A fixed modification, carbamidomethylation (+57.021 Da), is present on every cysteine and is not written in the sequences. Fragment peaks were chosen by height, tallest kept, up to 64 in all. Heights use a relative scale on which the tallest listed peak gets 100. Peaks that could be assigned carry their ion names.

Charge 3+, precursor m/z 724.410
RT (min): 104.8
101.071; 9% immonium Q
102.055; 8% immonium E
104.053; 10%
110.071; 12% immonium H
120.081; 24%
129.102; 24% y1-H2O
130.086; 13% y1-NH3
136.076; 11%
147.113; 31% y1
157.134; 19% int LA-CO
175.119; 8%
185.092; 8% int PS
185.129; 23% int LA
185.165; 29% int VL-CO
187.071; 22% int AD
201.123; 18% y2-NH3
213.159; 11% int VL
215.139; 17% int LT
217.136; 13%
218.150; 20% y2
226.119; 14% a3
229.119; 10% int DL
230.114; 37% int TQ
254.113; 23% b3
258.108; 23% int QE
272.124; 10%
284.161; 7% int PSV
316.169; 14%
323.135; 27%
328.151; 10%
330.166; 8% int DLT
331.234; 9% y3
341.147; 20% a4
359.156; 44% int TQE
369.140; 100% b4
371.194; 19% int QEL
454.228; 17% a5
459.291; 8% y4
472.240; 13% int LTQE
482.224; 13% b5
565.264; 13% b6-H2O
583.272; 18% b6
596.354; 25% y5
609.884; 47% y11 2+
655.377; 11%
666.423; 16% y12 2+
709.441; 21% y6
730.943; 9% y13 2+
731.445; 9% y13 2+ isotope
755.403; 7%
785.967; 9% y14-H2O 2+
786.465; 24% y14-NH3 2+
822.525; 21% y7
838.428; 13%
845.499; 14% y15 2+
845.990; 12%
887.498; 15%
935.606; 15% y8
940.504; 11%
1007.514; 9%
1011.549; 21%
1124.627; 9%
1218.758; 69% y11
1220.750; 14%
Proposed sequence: [Gln->pyro-Glu]-QAADLTQELPSVLLLHQLAK (99%)
Modifications: cyclisation to pyroglutamate on the N-terminus; Chemical formula: C98H163N25O30; Cleavages seen: 15 of 19; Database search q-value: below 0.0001; Taxon: Homo sapiens; Neutral mass: 2170.208 Da; Residues whose order the peaks leave open: Q1-A3, P10-V12

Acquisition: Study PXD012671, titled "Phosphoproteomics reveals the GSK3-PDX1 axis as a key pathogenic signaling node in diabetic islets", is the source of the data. The study covers Homo sapiens and Mus musculus. Sample conditions: material: pancreatic islets. The digesting enzyme was trypsin. Spectra from Q Exactive, fragmentation method HCD.